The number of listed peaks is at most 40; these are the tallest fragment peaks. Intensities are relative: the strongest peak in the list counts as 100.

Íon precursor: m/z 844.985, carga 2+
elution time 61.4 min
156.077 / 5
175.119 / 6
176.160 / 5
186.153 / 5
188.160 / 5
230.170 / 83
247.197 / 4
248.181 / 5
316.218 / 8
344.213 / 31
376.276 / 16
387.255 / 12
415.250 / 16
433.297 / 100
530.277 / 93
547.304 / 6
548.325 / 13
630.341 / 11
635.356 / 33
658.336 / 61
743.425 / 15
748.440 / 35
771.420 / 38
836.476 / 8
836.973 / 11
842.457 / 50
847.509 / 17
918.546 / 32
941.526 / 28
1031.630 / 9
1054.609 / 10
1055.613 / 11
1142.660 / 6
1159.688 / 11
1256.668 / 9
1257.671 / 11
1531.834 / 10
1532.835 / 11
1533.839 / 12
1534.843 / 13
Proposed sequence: [+229.1629]-NADQIAVLSDGK[+229.1629]
Posterior probability: 0.99
Other candidates: none close
Modified residues: a TMT 6/10/11-plex tag on the N-terminus and a TMT 6/10/11-plex tag on K12
Elemental formula: C67[13C]8H127N17[15N]2O24
Monoisotopic mass: 1687.9510 Da
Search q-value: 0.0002
Protein match: LD18126p (EG:171D11.2, Q8SWW9)
Location: 650-661
Residues whose order the peaks leave open: none
Interpreted peaks: 433.297 [y2], 530.277 [b3], 230.170 [intact tag], 658.336 [b4], 842.457 [b6], 771.420 [b5], 748.440 [y5], 635.356 [y4], 918.546 [y7], 344.213 [b1], 941.526 [b7], 847.509 [y6], 376.276 [y1], 415.250 [b2], 743.425 [a5], 548.325 [y3], 387.255 [a2], 1257.671 [b10 M+1], 630.341 [a4], 1055.613 [b8 M+1], 1159.688 [y9], 836.973 [precursor-NH3^2+ M+1], 1054.609 [b8], 1256.668 [b10], 1031.630 [y8], 836.476 [precursor-NH3^2+], 316.218 [a1], 1142.660 [y9-NH3]

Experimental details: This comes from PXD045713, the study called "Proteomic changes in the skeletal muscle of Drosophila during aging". The sample is from Drosophila melanogaster. Sample conditions: run type: fraction series; strain: w1118; material: thorax (skeletal muscle), male; mixed conditions: age 1 week and 8 weeks; fraction: 14. Digestion enzyme: trypsin. Instrument used: Orbitrap Fusion. Fragmentation used: HCD.